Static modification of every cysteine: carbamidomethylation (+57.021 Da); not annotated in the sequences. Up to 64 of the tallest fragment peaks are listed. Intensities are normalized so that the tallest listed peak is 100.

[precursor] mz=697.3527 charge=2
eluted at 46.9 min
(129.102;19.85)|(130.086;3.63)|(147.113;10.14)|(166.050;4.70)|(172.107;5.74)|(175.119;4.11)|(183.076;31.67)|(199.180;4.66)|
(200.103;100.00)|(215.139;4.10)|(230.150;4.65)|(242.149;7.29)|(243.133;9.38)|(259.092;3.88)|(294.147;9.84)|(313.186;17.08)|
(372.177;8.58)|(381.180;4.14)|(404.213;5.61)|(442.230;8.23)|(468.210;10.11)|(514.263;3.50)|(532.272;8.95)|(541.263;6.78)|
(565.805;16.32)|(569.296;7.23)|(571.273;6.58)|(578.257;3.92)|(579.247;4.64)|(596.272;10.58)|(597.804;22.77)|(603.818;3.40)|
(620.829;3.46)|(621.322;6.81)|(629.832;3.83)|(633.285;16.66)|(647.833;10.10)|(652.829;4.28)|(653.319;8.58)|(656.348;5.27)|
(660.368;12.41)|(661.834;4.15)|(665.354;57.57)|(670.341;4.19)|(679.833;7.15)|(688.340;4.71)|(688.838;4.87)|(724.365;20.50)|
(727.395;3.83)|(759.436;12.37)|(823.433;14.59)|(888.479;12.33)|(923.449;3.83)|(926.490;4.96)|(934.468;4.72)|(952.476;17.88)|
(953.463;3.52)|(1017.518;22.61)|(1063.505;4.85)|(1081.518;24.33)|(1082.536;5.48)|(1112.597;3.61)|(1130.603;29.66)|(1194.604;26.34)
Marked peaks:
- y1, 147.113
- y2, 294.147
- y3, 381.180
- y4, 468.210
- y5, 596.272
- y6, 724.365
- y7, 823.433
- y8, 952.476
- y9, 1081.518
- y9²⁺, 541.263
- y10, 1194.604
- y10²⁺, 597.804
- y11²⁺, 661.834
- b2, 200.103
- b3, 313.186
- b4, 442.230
- b5, 571.273
- b6, 670.341
- b8, 926.490
- y1-H2O, 129.102
- y1-NH3, 130.086
- y2-CH4SO, 230.150
- y4-CH4SO, 404.213
- y5-CH4SO, 532.272
- y5-H2O, 578.257
- y5-NH3, 579.247
- y6-CH4SO, 660.368
- y7-CH4SO, 759.436
- y8-CH4SO, 888.479
- y8-H2O, 934.468
- y9-CH4SO, 1017.518
- y9-H2O, 1063.505
- y10-CH4SO, 1130.603
- y10-CH4SO²⁺, 565.805
- y11-CH4SO²⁺, 629.832
- y11-H2O²⁺, 652.829
- b2-NH3, 183.076
- b6-NH3, 653.319
- a2, 172.107
- precursor-CH4SO²⁺, 665.354
- precursor-H2O²⁺, 688.340
- precursor-NH3²⁺, 688.838
- internal LE-CO, 215.139
- internal QL, 242.149
- internal LE, 243.133
- internal EE, 259.092
- internal LEE, 372.177
Sequences that fit:
1. AQLEEVKQSSM(ox)K (confidence 99%)
Modified residues: oxidation on M11
Formula: C57H100N16O22S
Theoretical neutral mass: 1392.6919 Da
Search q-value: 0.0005
Protein match: ATP synthase peripheral stalk subunit b, mitochondrial (Atp5pb, Q9CQQ7)
Residues: 133-144
Taxon: Mus musculus
Measured neutral mass: 1392.691 Da
Order not fixed by the main ion series: none

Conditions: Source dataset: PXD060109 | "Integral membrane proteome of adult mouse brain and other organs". This sample is of Mus musculus origin. Recorded for this sample: genotype: wild type; material: heart; extract: integral membrane fraction (carbonate-extracted); time: adult. The peptides come from proteins digested with trypsin.